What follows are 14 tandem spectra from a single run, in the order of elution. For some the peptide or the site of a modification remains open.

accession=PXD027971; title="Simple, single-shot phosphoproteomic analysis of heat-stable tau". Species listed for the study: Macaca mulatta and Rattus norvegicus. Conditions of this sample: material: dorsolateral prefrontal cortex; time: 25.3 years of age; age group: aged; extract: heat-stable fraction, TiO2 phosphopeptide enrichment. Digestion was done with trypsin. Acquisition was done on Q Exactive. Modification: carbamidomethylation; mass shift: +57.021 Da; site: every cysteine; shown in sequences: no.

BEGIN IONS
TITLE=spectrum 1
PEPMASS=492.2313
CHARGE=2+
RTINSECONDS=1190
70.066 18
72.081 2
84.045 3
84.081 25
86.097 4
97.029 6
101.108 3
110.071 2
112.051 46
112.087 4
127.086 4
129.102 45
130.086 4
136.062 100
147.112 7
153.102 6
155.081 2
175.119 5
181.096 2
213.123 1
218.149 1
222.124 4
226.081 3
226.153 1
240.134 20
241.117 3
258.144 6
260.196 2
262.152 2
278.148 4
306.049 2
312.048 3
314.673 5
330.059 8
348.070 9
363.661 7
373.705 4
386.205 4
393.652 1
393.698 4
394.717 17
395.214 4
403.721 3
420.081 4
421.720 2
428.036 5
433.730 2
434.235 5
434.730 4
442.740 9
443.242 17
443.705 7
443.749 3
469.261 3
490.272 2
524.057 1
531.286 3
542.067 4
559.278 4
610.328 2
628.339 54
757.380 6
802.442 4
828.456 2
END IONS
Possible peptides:
1. KEPS[+79.9663]TVSR | leaning, 75%
2. KEPST[+79.9663]VSR | doubtful, 20%
Interpreted peaks, taking the likeliest candidate:
70.066  P immonium
72.081  V immonium
84.045  E-H2O immonium
84.081  K-NH3 immonium
101.108  a1
112.087  R-NH3 immonium
175.119  y1
240.134  b2-H2O
241.117  b2-NH3
258.144  b2
262.152  y2
314.673  y6-H3PO4^2
363.661  y6^2
443.242  parent-H3PO4^2
531.286  y5-H3PO4
628.339  y6-H3PO4
757.380  y7-H3PO4

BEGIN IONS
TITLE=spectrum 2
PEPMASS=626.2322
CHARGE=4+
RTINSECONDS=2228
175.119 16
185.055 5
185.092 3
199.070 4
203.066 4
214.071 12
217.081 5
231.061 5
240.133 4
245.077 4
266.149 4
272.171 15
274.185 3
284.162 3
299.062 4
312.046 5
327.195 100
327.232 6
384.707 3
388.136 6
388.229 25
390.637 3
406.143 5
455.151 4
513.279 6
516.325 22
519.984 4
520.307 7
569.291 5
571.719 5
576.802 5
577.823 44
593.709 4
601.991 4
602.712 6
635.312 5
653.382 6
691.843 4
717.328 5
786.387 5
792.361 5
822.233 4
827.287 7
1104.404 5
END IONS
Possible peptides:
1. DDSHS[+79.9663]AEDS[+79.9663]EDEKEDHKNVR | fairly confident, 85%
2. DDS[+79.9663]HSAEDS[+79.9663]EDEKEDHKNVR | doubtful, 10%
Interpreted peaks, taking the likeliest candidate:
175.119  y1
203.066  a2
217.081  int. ED-CO
231.061  b2
245.077  int. ED
274.185  y2
327.195  y5^2
384.707  y6^2
388.229  y3
455.151  b4
513.279  y8^2
516.325  y4
569.291  y9-NH3^2
635.312  y10^2
653.382  y5
822.233  b7

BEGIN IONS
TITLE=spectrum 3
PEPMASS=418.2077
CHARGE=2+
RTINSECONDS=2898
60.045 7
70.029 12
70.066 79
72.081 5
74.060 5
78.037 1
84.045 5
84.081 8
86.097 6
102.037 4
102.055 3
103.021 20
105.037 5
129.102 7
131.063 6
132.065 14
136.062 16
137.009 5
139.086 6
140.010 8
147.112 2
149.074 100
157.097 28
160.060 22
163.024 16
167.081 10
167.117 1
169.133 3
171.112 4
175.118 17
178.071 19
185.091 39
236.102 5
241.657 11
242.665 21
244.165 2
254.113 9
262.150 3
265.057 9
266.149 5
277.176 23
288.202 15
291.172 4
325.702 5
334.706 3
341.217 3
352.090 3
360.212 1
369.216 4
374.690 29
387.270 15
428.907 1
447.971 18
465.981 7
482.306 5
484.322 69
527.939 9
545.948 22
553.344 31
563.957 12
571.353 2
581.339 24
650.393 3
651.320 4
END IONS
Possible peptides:
1. SPS[+79.9663]PVLR | confident, 98%
Interpreted peaks:
60.045  a1
70.066  P immonium
72.081  V immonium
86.097  L/I immonium
157.097  a2
167.081  b2-H2O
175.118  y1
185.091  b2
242.665  y4^2
254.113  b3-H3PO4
265.057  int. PS[+79.9663]
277.176  y5-H3PO4^2
288.202  y2
325.702  y6-H3PO4^2
352.090  b3
369.216  parent-H3PO4^2
374.690  y6^2
387.270  y3
484.322  y4
553.344  y5-H3PO4
650.393  y6-H3PO4
651.320  y5

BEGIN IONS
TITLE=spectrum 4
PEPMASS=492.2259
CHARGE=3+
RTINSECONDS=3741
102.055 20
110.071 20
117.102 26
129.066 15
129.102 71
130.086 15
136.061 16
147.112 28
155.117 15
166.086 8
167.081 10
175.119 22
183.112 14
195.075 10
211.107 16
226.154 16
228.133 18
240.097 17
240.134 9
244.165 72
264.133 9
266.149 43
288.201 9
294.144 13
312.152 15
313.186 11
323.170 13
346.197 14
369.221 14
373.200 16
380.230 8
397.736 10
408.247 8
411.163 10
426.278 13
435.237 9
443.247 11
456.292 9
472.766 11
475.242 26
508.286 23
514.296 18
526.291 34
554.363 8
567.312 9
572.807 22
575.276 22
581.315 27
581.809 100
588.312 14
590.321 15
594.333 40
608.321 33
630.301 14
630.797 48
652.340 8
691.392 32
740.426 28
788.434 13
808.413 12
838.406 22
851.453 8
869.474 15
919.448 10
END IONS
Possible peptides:
1. VQS[+79.9663]LEGEKLS[+79.9663]PK | confident, 99%
Interpreted peaks:
102.055  E immonium
129.102  y1-H2O
130.086  y1-NH3
147.112  y1
211.107  b2-NH3
226.154  y2-H2O
228.133  b2
244.165  y2
313.186  y3-H3PO4
411.163  y3
435.237  y8-H3PO4^2
554.363  y5-H3PO4
575.276  y10-H3PO4^2
652.340  y5
740.426  y7-H3PO4
838.406  y7
869.474  y8-H3PO4

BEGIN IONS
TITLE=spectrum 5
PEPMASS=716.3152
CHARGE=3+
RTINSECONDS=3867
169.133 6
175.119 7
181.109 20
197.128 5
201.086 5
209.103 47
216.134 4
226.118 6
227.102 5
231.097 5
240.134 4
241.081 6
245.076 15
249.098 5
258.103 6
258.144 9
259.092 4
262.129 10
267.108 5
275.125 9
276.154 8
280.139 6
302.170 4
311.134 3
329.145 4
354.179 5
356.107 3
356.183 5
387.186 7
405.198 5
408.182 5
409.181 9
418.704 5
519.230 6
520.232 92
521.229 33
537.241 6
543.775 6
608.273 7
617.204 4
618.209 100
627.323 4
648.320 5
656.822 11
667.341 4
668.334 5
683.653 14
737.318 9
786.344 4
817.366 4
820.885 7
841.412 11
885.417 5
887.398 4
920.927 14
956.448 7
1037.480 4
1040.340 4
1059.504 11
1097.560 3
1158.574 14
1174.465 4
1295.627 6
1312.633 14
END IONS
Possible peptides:
1. HAAEGAAEPELRVS[+79.9663]EDEEK | confident, 99%
Interpreted peaks:
181.109  a2
201.086  int. AE
209.103  b2
227.102  int. EP
231.097  int. EE-CO
241.081  int. EE-H2O
245.076  int. ED
258.144  y2-H2O
259.092  int. EE
262.129  b3-H2O
276.154  y2
280.139  b3
329.145  int. AAEG
387.186  y3-H2O
405.198  y3
409.181  b4
519.230  b6-H2O
537.241  b6
543.775  y9-H3PO4^2
608.273  b7
656.822  y11-H3PO4^2
683.653  parent-H3PO4^3
737.318  b8
820.885  y15-H3PO4^2
885.417  y16-H3PO4^2
887.398  b17-H3PO4^2
920.927  y17-H3PO4^2
956.448  y18-H3PO4^2
1312.633  y11-H3PO4

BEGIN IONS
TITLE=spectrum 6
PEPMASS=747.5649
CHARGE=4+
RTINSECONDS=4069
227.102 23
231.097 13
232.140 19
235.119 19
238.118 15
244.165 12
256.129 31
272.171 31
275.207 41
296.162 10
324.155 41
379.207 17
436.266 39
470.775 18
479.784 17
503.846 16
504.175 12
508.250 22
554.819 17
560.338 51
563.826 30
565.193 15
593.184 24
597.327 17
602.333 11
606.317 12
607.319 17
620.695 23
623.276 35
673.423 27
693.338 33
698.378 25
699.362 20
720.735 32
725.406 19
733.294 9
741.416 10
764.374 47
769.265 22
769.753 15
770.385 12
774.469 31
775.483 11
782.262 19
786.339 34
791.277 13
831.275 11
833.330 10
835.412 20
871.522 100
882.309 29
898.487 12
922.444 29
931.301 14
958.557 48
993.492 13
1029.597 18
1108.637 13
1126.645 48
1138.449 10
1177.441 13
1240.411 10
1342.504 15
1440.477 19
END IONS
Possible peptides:
1. AEPHS[+79.9663]EDDSHDAS[+79.9663]PPEPASPTIGLDKK | tentative, 50%
2. AEPHSEDDS[+79.9663]HDAS[+79.9663]PPEPASPTIGLDKK | doubtful, 30%
3. AEPHS[+79.9663]EDDS[+79.9663]HDASPPEPASPTIGLDKK | doubtful, 10%
Interpreted peaks, taking the likeliest candidate:
227.102  int. EP
235.119  int. PH
238.118  int. PAS-H2O
256.129  int. PAS
275.207  y2
324.155  int. PPE
436.266  y8^2
470.775  y9-H2O^2
479.784  y9^2
554.819  y11-H2O^2
560.338  y5
563.826  y11^2
597.327  int. PTIGLD
673.423  y6
720.735  b13-H3PO4^2
725.406  y14^2
769.265  b14-H3PO4^2
774.469  y7
835.412  y16-H2O^2
871.522  y8
882.309  b16-H3PO4^2
931.301  b16^2
958.557  y9
1029.597  y10
1108.637  y11-H2O
1126.645  y11
1440.477  b13-H3PO4

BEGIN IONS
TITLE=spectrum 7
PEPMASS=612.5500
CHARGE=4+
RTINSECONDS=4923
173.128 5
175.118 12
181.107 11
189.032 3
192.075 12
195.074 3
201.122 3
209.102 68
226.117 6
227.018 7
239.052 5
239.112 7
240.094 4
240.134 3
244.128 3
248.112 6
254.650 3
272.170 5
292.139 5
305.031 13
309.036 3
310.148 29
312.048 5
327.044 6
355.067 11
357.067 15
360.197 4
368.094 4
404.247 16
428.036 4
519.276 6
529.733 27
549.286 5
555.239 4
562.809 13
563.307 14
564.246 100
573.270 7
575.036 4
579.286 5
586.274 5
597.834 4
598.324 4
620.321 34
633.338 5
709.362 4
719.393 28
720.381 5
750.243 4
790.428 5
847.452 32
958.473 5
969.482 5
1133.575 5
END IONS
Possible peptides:
1. AHTPQS[+79.9663]PHKHLGTQGAVTDKEK | fairly confident, 85%
Interpreted peaks:
173.128  int. VT-CO
181.107  a2
201.122  int. VT
209.102  b2
226.117  int. PQ
239.112  int. HT
244.128  int. DK
292.139  b3-H2O
310.148  b3
360.197  y6^2
404.247  y3
519.276  y4
620.321  y5
719.393  y6
790.428  y7
847.452  y8
958.473  y9-NH3
1133.575  y11

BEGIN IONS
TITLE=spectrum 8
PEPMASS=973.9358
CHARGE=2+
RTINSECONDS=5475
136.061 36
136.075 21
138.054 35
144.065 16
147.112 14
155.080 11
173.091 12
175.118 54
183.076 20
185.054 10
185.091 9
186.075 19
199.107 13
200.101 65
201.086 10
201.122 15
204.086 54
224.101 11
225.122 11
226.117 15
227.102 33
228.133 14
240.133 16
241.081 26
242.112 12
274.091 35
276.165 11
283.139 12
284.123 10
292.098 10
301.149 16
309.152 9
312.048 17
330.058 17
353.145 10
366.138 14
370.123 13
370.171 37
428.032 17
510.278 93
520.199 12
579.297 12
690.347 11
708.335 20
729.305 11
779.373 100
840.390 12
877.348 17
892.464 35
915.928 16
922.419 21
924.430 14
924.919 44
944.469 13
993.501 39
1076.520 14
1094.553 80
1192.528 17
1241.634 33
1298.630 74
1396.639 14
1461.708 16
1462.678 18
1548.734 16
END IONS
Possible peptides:
1. AQTSYGFTTLAES[+79.9663]PHTR | confident, 99%
Interpreted peaks:
136.075  Y immonium
173.091  int. AE-CO
175.118  y1
183.076  b2-NH3
200.101  b2
201.086  int. AE
276.165  y2
283.139  b3-H2O
284.123  b3-NH3
301.149  b3
370.171  b4-H2O
510.278  y4
579.297  y5-H3PO4
708.335  y6-H3PO4
779.373  y7-H3PO4
877.348  y7
892.464  y8-H3PO4
993.501  y9-H3PO4
1094.553  y10-H3PO4
1192.528  y10
1241.634  y11-H3PO4
1298.630  y12-H3PO4
1461.708  y13-H3PO4
1548.734  y14-H3PO4

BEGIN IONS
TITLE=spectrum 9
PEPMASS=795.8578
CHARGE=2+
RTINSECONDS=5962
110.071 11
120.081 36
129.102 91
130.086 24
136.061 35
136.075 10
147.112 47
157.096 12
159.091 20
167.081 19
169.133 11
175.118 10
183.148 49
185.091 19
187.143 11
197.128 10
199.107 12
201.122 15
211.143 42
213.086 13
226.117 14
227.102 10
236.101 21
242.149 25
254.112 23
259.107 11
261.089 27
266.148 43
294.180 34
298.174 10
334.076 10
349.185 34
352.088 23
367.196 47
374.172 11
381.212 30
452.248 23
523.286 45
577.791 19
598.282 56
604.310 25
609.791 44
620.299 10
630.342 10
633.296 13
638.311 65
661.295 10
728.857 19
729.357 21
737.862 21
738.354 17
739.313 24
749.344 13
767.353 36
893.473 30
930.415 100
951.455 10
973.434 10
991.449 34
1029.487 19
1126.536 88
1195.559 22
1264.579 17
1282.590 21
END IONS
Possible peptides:
1. LPSS[+79.9663]PVYEDAASFK | confident, 99%
Interpreted peaks:
120.081  F immonium
129.102  y1-H2O
130.086  y1-NH3
136.075  Y immonium
147.112  y1
157.096  int. PS-CO
167.081  int. PS-H2O
169.133  int. PV-CO
183.148  a2
185.091  int. PS
197.128  int. PV
211.143  b2
294.180  y2
298.174  b3
334.076  int. PSS[+79.9663]-H2O
352.088  int. PSS[+79.9663]
367.196  b4-H3PO4
381.212  y3
452.248  y4
523.286  y5
598.282  y11-H3PO4^2
620.299  y6-H2O
633.296  a6
638.311  y6
661.295  b6
739.313  y13^2
749.344  y7-H2O
767.353  y7
930.415  y8
1029.487  y9
1126.536  y10
1195.559  y11-H3PO4
1282.590  y12-H3PO4

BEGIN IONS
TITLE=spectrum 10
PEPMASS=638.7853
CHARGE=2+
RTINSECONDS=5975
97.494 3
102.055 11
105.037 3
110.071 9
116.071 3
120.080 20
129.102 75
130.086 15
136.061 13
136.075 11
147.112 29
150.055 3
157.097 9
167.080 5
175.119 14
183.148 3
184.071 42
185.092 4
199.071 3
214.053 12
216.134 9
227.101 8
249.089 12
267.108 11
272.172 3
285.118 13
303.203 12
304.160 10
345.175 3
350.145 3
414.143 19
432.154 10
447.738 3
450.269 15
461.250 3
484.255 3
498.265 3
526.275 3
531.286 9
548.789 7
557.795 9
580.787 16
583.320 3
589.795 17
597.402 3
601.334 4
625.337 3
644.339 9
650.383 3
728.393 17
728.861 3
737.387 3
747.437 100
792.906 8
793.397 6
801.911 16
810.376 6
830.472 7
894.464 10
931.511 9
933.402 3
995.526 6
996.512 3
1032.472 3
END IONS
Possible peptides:
1. S[+79.9663]GGTM[+15.9949]PSIFGVK | confident, 99%
Interpreted peaks:
120.080  F immonium
129.102  y1-H2O
130.086  y1-NH3
147.112  y1
157.097  int. GV
167.080  int. PS-H2O
184.071  b3-H3PO4
185.092  int. PS
249.089  int. TM[+15.9949]
285.118  b4-H3PO4
303.203  y3
432.154  b5-H3PO4
447.738  y8^2
450.269  y4
498.265  y9^2
589.795  parent-H3PO4^2
601.334  int. PSIFGV
650.383  y6
747.437  y7
830.472  y8-CH4SO
894.464  y8
933.402  b10-H3PO4
995.526  y9
1032.472  b11-H3PO4

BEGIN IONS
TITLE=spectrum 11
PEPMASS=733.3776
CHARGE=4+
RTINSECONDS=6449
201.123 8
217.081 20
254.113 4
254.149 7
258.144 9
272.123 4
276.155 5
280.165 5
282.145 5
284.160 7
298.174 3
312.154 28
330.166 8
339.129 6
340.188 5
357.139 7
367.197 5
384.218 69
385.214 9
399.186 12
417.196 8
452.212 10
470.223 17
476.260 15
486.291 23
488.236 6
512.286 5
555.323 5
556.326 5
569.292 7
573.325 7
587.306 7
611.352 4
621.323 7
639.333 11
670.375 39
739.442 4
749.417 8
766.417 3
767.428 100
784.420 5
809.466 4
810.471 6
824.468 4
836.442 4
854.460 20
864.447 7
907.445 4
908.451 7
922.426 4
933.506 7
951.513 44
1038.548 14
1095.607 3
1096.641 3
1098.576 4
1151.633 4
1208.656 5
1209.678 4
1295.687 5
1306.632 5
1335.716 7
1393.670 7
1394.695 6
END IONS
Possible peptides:
1. DTISAVSGGKLS[+79.9663]PSKSPSLSPSPPSPLEK | tentative, 60%
2. DTISAVSGGKLSPSKS[+79.9663]PSLSPSPPSPLEK | doubtful, 25%
3. DTISAVS[+79.9663]GGKLSPSKSPSLSPSPPSPLEK | doubtful, 5%
4. DTISAVSGGKLSPS[+79.9663]KSPSLSPSPPSPLEK | doubtful, 5%
Interpreted peaks, taking the likeliest candidate:
201.123  int. IS
217.081  b2
254.113  int. SPS-H2O
258.144  y2-H2O
272.123  int. SPS
276.155  y2
280.165  int. PSL-H2O
282.145  int. PSP
298.174  int. PSL
312.154  b3-H2O
330.166  b3
340.188  int. PLE
384.218  y7^2
399.186  b4-H2O
417.196  b4
470.223  b5-H2O
476.260  y9^2
486.291  y4
488.236  b5
569.292  b6-H2O
573.325  y5
587.306  b6
621.323  int. PPSPLE
670.375  y6
749.417  y7-H2O
767.428  y7
836.442  y8-H2O
854.460  y8
933.506  y9-H2O
951.513  y9
1038.548  y10
1098.576  b12-H3PO4
1151.633  y11
1208.656  y25-H3PO4^2
1335.716  y13

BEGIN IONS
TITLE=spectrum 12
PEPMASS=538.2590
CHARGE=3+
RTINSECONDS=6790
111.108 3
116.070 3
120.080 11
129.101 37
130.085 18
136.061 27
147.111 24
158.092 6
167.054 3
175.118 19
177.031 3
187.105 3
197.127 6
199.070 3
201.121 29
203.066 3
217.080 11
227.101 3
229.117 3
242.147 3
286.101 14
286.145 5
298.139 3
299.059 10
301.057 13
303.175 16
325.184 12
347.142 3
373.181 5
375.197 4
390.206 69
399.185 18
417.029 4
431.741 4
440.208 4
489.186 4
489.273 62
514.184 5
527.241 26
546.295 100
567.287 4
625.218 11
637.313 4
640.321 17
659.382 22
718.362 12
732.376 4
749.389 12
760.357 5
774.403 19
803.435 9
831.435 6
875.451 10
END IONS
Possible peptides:
1. SDT[+79.9663]LQITDLGVSGAR | leaning, 75%
2. S[+79.9663]DTLQITDLGVSGAR | doubtful, 20%
Interpreted peaks, taking the likeliest candidate:
158.092  y1-NH3
175.118  y1
187.105  int. VS
199.070  int. TD-H2O
201.121  int. DL-CO
203.066  b2
217.080  int. TD
229.117  int. DL
242.147  int. LQ
286.101  b3-H3PO4
286.145  y3-NH3
303.175  y3
373.181  y4-NH3
390.206  y4
399.185  b4-H3PO4
489.273  y5
527.241  b5-H3PO4
546.295  y6
625.218  b5
640.321  b6-H3PO4
659.382  y7
774.403  y8
875.451  y9

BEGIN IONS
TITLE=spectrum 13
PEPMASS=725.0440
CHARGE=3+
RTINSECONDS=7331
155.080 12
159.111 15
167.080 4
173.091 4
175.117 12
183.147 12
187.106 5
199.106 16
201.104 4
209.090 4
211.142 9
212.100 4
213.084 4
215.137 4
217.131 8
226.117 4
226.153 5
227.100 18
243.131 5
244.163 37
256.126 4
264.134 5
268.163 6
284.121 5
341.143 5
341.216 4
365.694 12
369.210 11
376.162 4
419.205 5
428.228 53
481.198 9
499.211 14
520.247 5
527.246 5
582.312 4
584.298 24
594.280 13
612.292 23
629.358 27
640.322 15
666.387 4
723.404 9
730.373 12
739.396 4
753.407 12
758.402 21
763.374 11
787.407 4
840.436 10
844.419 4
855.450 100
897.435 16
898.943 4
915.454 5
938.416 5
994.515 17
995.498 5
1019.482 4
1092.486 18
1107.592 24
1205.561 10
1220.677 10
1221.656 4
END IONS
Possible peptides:
1. SVS[+79.9663]LVKDEPGLLPEGGSALPK | fairly confident, 90%
2. S[+79.9663]VSLVKDEPGLLPEGGSALPK | doubtful, 10%
Interpreted peaks, taking the likeliest candidate:
155.080  int. PG
159.111  a2
183.147  int. LP-CO
187.106  b2
199.106  int. EP-CO
209.090  int. EP-H2O
211.142  int. LP
226.153  y2-H2O
227.100  int. EP
244.163  y2
256.126  b3-H3PO4
268.163  int. PGL
284.121  int. EPG
341.143  int. PEGG
369.210  b4-H3PO4
428.228  y9^2
499.211  int. PEGGSA
594.280  b11-H2O^2
629.358  y7
758.402  y8
840.436  b8-H3PO4
855.450  y9
938.416  b8
994.515  b10-H3PO4
1092.486  b10
1107.592  b11-H3PO4
1205.561  b11
1220.677  b12-H3PO4

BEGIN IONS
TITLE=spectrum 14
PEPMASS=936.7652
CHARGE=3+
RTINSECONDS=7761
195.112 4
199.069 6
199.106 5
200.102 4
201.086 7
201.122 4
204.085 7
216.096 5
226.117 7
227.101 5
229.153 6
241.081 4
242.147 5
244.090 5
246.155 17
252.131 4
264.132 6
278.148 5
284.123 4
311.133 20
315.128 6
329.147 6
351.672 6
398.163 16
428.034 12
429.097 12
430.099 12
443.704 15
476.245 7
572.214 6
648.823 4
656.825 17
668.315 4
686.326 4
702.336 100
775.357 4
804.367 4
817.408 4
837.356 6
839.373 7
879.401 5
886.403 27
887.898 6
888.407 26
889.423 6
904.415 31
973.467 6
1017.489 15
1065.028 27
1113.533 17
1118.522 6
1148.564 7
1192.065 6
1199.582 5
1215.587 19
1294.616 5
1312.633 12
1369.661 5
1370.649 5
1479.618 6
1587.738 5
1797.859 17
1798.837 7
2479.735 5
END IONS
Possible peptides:
1. EAQSPS[+79.9663]PPHPISMGPPTLW[+15.9949]PETEAR | confident, 99%
Interpreted peaks:
195.112  int. PP
199.106  int. PT
200.102  int. AQ
201.086  b2
201.122  int. IS
216.096  int. QS
227.101  int. PE
246.155  y2
252.131  int. GPP
311.133  b3-H2O
329.147  b3
351.672  y6^2
398.163  b4-H2O
443.704  y7-H2O^2
476.245  y4
656.825  y11^2
702.336  y6
837.356  b16-NH3^2
886.403  y7-H2O
904.415  y7
1017.489  y8
1065.028  y19^2
1118.522  y9
1215.587  y10
1294.616  y11-H2O
1312.633  y11
1369.661  y12
1587.738  y14
1797.859  y16